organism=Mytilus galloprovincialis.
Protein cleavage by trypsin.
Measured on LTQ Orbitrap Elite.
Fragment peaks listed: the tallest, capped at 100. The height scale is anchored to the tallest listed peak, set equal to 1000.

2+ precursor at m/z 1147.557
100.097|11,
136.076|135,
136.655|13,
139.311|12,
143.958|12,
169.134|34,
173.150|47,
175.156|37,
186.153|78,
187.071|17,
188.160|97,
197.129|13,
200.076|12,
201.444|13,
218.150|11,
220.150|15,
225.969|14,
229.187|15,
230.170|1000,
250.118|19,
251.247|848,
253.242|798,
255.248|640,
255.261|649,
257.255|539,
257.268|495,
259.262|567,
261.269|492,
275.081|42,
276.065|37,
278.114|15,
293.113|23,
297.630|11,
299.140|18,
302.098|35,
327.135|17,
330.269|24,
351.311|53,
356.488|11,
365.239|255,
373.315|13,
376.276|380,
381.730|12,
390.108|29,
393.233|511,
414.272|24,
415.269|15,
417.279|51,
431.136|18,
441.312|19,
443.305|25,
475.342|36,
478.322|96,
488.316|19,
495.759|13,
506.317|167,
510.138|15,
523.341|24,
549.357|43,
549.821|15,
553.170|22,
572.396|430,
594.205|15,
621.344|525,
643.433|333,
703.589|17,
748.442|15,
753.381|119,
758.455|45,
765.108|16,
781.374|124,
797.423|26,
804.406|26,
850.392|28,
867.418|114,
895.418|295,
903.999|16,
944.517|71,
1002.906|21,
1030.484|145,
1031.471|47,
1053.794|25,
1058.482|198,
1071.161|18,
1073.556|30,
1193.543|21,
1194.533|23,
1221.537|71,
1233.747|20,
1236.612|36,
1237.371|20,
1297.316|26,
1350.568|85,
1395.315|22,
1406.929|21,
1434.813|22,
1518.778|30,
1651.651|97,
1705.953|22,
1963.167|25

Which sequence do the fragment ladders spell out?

Precursor: m/z 1147.557; charge: 2+; neutral mass: 2293.099 Da.

y ladder (C-terminus first), start = water + proton (19.018):
y1 376.276: +357.258 = K(+229.16)
y2 475.342: +99.066 = V
y3 572.396: +97.054 = P
y4 643.433: +71.037 = A
y5 758.455: +115.022 = D
y ion 944.517: +186.062 = a gap consistent with W, or A + D, or E + G
y ion 1073.556: +129.039 = E
y ion 1236.612: +163.056 = Y
From the end of the y ladder to the whole peptide (MH+): 1057.49 = an unassigned stretch

b ladder, read from the N-terminal end, beginning with a proton (1.007):
b1 393.233: +392.226 = Y with the terminal +229.16
b2 506.317: +113.084 = L/I
b3 621.344: +115.027 = D
b4 781.374: +160.030 = C(+57.02)
b5 895.418: +114.044 = N
b6 1058.482: +163.064 = Y
b7 1221.537: +163.055 = Y
b8 1350.568: +129.031 = E
b ion 1651.651: +301.083 = an unassigned stretch

Reading, N- to C-terminus: (tmt)-YLDC(cam)NYYE<gap 186.062>DAPVK(tmt) (unresolved stretches are given as masses). L = Leu or Ile.

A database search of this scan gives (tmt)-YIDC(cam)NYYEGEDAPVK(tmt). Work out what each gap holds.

186.062: GE, 186.064 by calculation
The peptide's calculated mass is 2293.098 Da.

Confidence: very strong
Matched peaks: Imm-Y (136.08) | whole tag (230.17) | int(GED) (302.10) | a1 (365.24) | y1 (376.28) | int(DC(cam)N) (390.11) | b1 (393.23) | y2 (475.34) | a2 (478.32) | b2 (506.32) | int(DC(cam)NY) (553.17) | y3 (572.40) | b3 (621.34) | y4 (643.43) | a4 (753.38) | y5 (758.46) | b4 (781.37) | a5 (867.42) | b5 (895.42) | y7 (944.52) | a6 (1030.48) | b6 (1058.48) | y8 (1073.56) | a7 (1193.54) | b7 (1221.54) | y9 (1236.61) | b8 (1350.57) | b11 (1651.65)